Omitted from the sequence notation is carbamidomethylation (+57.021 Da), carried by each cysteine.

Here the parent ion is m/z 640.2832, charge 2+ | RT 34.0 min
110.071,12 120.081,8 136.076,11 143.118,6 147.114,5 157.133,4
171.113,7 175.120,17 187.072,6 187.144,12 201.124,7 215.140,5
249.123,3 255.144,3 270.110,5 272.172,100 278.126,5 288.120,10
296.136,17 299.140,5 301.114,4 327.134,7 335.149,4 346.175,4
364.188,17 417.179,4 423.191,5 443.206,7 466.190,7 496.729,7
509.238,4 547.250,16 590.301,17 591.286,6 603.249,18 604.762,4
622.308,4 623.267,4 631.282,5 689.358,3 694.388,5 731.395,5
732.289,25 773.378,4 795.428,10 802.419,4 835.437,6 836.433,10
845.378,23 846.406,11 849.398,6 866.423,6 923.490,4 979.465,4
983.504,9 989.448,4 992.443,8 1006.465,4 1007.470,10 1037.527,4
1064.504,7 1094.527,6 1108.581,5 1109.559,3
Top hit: ADTFLEHMCR
Confidence in the match: near certain, 99%
Calculated monoisotopic mass: 1278.5485 Da; Precursor mass error: +2.6 ppm; Matched intensity: 32%; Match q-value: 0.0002; Observed mass: 1278.552 Da; Peptide ends: one end was not made by the enzyme
Labelled peaks: 175.12 y1 | 335.15 y2 | 466.19 y3 | 603.25 y4 | 732.29 y5 | 845.38 y6 | 423.19 y6^2 | 992.44 y7 | 496.73 y7^2 | 547.25 y8^2 | 604.76 y9^2 | 187.07 b2 | 288.12 b3 | 270.11 b3-H2O | 417.18 b4-H2O | 631.28 parent-H2O^2 | 110.07 imm H | 120.08 imm F

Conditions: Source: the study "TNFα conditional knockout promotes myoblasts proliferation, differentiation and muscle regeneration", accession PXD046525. The sample material stems from Mus musculus. Recorded for this sample: material: primary myoblasts; genotype: floxed control (Tnf flox); time: 2 days differentiation; extract: cytoplasmic protein fraction. Digestion enzyme: trypsin. Data were collected with HCD fragmentation on Orbitrap Exploris 480.